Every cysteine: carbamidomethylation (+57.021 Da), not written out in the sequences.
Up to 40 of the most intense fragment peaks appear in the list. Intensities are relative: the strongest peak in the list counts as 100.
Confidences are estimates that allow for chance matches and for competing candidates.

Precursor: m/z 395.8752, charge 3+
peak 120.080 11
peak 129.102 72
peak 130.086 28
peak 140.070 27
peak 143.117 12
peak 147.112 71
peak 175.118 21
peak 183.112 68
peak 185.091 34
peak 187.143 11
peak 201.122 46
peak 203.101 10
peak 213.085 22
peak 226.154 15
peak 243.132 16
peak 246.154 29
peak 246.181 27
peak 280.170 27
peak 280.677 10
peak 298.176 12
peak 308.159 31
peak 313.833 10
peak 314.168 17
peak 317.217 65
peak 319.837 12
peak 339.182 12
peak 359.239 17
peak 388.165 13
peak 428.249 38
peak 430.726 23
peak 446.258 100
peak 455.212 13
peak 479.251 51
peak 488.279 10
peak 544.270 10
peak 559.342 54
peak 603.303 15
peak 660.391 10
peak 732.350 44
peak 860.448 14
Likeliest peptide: EVPKEDEIAR
ID confidence: confident
Runners-up: none found
Modified residues: none | Theoretical neutral mass: 1184.6037 Da | Intensity explained: 30% | Cleavages seen: 8 of 9 | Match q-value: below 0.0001 | Observed mass: 1184.604 Da | Order not shown by the fragments: E1-V2
Marked peaks:
479.25 y8++
201.12 a2
732.35 y6
308.16 b3-H2O
246.15 y2
430.73 y7++
175.12 y1
359.24 y3
314.17 EIA internal
603.30 y5
860.45 y7
319.84 y8+++
298.18 a3
488.28 y4

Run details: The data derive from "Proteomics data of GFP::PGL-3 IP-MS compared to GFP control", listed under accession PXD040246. The sample was taken from Caenorhabditis elegans. Sample conditions: material: embryos; treatment: heat stress (26 °C); extract: GFP-Trap immunoprecipitation. The digesting enzyme was trypsin. Fragmentation by HCD; spectra measured on Orbitrap Exploris 480.